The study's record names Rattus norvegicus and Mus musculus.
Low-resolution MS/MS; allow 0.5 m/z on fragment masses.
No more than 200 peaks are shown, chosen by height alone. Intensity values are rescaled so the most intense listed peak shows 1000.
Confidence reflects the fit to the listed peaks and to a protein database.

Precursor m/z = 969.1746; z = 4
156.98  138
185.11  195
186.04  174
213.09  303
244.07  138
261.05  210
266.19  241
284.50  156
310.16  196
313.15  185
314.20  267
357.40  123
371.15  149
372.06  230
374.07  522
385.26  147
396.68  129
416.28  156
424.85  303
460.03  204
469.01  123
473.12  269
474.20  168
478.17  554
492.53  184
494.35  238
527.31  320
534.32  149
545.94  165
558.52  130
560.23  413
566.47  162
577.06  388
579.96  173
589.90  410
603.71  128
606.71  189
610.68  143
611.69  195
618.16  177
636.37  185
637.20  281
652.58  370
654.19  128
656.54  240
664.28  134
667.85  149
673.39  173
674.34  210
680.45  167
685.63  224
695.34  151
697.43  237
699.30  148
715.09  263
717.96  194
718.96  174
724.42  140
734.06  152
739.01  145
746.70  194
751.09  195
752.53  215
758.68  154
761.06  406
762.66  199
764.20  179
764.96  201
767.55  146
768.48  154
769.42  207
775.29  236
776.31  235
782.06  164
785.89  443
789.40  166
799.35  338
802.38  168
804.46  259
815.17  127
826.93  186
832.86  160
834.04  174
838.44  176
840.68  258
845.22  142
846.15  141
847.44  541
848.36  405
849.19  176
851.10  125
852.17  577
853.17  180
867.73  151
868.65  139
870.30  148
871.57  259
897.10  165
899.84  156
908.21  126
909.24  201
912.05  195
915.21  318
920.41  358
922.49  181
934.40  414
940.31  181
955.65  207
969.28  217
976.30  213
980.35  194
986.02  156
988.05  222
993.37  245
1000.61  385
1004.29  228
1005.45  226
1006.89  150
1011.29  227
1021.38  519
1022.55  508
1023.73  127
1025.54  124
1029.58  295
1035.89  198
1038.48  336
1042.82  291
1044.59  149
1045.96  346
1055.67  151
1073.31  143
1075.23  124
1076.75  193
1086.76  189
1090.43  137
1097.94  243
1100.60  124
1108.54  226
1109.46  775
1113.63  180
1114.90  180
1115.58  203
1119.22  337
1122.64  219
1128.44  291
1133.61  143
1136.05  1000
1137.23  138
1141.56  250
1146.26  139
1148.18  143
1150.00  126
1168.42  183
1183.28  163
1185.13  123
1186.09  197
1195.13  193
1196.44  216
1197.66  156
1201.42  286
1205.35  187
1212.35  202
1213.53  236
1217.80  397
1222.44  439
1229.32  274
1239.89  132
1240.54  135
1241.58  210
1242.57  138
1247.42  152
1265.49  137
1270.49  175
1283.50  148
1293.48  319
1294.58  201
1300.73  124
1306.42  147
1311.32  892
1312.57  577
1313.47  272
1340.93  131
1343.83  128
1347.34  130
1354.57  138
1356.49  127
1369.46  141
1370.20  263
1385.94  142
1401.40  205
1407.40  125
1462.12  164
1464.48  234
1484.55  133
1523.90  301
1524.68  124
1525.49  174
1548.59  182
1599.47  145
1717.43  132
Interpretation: ALEAAASHTPM(+15.99)GSAPDPPAPDSAY(+79.97)CSSSSSSSSLSVLGGK (long shot) / ALEAAASHTPM(+15.99)GSAPDPPAPDS(+79.97)AYCSSSSSSSSLSVLGGK (long shot) / ALEAAASHTPM(+15.99)GSAPDPPAPDSAYCS(+79.97)SSSSSSSLSVLGGK (long shot) / ALEAAASHTPM(+15.99)GSAPDPPAPDSAYCSS(+79.97)SSSSSSLSVLGGK (long shot)
Too few site-determining ions to place the modification firmly.
Interpreted peaks, assuming the first: 1311.32 b14, 852.17 b9, 847.44 y9, 374.07 y4, 1021.38 y11, 1222.44 b13-H2O, 934.40 y10, 560.23 y6, 577.06 b12^2, 1000.61 b21^2, 1293.48 b14-H2O, 1201.42 b24^2, 473.12 y5, 261.05 y3, 1294.58 b14-H2O 13C, 853.17 b9 13C, 1044.59 b22^2, 1369.46 y15, 156.98 a2, 1265.49 y14-NH3, 1090.43 y12-H2O